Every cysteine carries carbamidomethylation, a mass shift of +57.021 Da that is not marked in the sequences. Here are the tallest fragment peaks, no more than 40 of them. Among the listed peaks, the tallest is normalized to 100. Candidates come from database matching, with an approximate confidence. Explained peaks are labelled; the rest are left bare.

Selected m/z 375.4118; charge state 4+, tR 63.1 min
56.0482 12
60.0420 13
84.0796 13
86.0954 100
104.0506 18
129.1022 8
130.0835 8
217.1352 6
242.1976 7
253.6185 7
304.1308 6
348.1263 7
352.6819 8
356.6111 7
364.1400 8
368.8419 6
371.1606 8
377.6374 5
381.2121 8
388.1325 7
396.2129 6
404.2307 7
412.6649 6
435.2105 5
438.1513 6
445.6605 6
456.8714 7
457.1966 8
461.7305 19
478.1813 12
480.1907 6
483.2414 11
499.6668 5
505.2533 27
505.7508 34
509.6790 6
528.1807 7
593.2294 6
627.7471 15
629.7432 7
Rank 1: unassigned
Precursor neutral mass: 1497.618 Da

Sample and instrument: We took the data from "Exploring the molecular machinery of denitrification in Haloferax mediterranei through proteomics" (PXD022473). The sample material stems from Haloferax mediterranei ATCC 33500. enzyme=trypsin. The method of fragmentation was CID.